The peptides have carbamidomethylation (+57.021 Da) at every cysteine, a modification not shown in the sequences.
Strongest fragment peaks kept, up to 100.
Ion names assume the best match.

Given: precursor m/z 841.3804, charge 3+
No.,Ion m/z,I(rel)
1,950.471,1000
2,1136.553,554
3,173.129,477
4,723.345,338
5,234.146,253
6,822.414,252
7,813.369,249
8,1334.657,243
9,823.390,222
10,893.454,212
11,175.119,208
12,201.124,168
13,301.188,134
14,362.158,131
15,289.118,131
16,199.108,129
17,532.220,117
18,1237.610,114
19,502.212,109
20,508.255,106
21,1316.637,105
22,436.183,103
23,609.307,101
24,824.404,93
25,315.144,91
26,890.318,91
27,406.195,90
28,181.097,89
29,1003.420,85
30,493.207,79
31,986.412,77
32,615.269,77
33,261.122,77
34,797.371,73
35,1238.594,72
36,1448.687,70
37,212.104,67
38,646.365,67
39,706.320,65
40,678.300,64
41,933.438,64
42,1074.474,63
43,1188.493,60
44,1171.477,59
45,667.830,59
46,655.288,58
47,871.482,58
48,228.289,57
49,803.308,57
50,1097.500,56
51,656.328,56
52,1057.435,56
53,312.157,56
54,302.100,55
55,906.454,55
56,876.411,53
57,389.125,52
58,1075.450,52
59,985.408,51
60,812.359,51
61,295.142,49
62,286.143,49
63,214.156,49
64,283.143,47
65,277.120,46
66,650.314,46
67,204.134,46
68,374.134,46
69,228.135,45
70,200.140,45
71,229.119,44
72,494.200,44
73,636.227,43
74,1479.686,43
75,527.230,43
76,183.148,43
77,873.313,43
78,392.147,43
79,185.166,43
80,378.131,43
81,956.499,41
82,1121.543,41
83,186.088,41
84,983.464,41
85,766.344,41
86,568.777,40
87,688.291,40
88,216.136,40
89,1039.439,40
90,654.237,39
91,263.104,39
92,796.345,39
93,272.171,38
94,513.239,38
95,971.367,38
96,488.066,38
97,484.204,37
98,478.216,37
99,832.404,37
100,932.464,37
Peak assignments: {"175.119": "y1+ +R", "508.255": "y4+ +GFE", "609.307": "y5+ +T", "723.345": "y6+ +N", "822.414": "y7+ +V", "893.454": "y8+ +A", "950.471": "y9+ +G", "1136.553": "y10+ +W", "568.777": "y10++", "1237.610": "y11+ +T", "1334.657": "y12+ +P", "667.830": "y12++", "1448.687": "y13+ +N", "201.124": "b2+ +SI", "502.212": "b5+ +DGE", "890.318": "b8+ +CNN", "1003.420": "b9+ +L", "1188.493": "b11+ +AN", "706.320": "y6-NH3+", "876.411": "y8-NH3+", "932.464": "y9-H2O+", "933.438": "y9-NH3+", "1316.637": "y12-H2O+", "484.204": "b5-H2O+", "873.313": "b8-NH3+", "985.408": "b9-H2O+", "1057.435": "b10-NH3+", "1171.477": "b11-NH3+", "173.129": "a2+", "181.097": "internal PT-H2O", "186.088": "internal AN", "199.108": "internal PT", "200.140": "internal NL-CO", "212.104": "internal NP", "228.135": "internal NL", "229.119": "internal ID", "277.120": "internal FE", "283.143": "internal ANP", "286.143": "internal IDG", "302.100": "internal DGE", "315.144": "internal WGA", "389.125": "internal CNN"}
Sequence: SIDGECNNLANPTWGAVNTGFER
Match confidence: 99%
Runners-up: n/a
Modifications: only the fixed ones | Molecular formula: C106H160N32O38S | Calculated monoisotopic mass: 2521.1292 Da | Error: -3.9 ppm | Share of listed intensity explained: 59% | Cleavages seen: 15 of 22 | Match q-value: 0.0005 | Measured neutral mass: 2521.119 Da | Order not shown by the fragments: S1-I2, D3-E5, C6-N8, G20-E22

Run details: Species: Bombyx mori. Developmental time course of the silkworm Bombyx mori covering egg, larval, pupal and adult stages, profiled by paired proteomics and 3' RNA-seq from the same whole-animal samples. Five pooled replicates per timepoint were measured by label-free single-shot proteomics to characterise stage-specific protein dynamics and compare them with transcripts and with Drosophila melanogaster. Enzyme: trypsin. Setup: Orbitrap Exploris 480, HCD.